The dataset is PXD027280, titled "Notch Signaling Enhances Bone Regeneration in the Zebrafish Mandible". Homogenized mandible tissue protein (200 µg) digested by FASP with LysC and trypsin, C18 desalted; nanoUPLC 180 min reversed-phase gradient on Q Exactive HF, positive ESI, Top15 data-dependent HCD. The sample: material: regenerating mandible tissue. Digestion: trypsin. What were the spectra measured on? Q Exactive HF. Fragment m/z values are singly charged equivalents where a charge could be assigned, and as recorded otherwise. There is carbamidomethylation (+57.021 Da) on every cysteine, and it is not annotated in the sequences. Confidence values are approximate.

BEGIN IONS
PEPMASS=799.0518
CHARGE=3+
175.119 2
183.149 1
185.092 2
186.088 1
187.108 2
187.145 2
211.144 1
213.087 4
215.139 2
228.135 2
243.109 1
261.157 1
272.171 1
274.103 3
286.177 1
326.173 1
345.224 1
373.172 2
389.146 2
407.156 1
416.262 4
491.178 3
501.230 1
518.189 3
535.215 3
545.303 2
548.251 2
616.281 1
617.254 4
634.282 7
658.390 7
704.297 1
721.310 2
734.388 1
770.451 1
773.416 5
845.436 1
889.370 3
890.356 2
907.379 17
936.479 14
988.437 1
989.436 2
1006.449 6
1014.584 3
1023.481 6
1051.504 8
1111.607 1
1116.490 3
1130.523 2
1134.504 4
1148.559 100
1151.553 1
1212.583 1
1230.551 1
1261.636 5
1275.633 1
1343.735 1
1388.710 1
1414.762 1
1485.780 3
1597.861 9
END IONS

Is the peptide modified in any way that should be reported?
No reportable modification.

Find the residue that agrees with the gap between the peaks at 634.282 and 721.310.
The match is serine (S): gap 87.028, residue mass 87.032.

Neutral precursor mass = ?
Using (m/z − 1.00728) × 3, the mass is 2394.134 Da.

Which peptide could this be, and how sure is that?
QNYEVSADVQIPDYDLEAGIR
Match confidence: 99%

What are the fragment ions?
1148.559 -> y_10+, 907.379 -> b_8+, 936.479 -> y_8+, 1051.504 -> y_9+, 658.390 -> y_6+, 634.282 -> b_5+, 1006.449 -> b_9+, 1261.636 -> y_11+, 773.416 -> y_7+, 1134.504 -> b_10+, 617.254 -> b_5-NH3+, 416.262 -> y_4+, 213.087 -> int PD, 1116.490 -> b_10-H2O+, 518.189 -> b_4-NH3+, 535.215 -> b_4+, 491.178 -> int PDYD, 889.370 -> b_8-H2O+, 274.103 -> int SAD, 545.303 -> y_5+, 175.119 -> y_1+, 228.135 -> int VQ, 185.092 -> int PD-CO, 373.172 -> int VSAD, 890.356 -> b_8-NH3+, 721.310 -> b_6+, 187.108 -> int VS, 389.146 -> b_3-NH3+, 345.224 -> y_3+, 183.149 -> int IP-CO, 407.156 -> int NYE, 704.297 -> b_6-NH3+, 243.109 -> b_2+, 326.173 -> int IPD, 211.144 -> int IP, 1230.551 -> b_11-NH3+, 988.437 -> b_9-H2O+

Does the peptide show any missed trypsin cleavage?
No missed cleavages.

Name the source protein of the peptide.
Apolipoprotein Bb, tandem duplicate 1 isoform X1 (apobb.1, A0A8M2B7H0), residues 1019 to 1039.